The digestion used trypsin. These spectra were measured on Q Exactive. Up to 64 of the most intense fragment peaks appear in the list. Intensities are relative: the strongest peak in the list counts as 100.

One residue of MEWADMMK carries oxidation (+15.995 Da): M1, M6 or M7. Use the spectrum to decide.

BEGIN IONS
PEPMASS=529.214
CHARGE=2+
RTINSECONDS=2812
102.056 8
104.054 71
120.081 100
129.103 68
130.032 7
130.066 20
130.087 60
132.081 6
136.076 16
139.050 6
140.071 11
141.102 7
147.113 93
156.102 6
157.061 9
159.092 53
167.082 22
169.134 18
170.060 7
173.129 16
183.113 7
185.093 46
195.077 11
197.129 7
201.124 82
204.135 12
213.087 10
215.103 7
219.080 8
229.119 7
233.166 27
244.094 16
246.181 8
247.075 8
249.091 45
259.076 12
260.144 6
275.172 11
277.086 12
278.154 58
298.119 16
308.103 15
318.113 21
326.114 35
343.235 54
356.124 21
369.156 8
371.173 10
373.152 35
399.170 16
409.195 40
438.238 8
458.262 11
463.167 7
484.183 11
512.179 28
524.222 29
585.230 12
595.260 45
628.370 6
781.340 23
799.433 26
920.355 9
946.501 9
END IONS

M1 accounts for y3 at 409.195, y4 at 524.222 and y5 at 595.260, which M6 cannot do. Checked against y2 at 278.154, y3 at 409.195 and y5 at 595.260: M1 fits, no fit for M7. The modified residue is M1: M[+15.9949]EWADMMK.

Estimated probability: 99%
Fragment annotation: y1 at 147.113 | y2 at 278.154 | y3 at 409.195 | y4 at 524.222 | y5 at 595.260 | y6 at 781.340 | b2 at 277.086 | b3 at 463.167 | y1-H2O at 129.103 | y1-NH3 at 130.087 | y2-H2O at 260.144 | b2-CH4SO at 213.087 | b2-H2O at 259.076 | b3-CH4SO at 399.170 | b5-CH4SO at 585.230 | a2 at 249.091 | int(ADM) at 318.113 | int(WAD) at 373.152 | immonium E at 102.056 | immonium M at 104.054 | immonium W at 159.092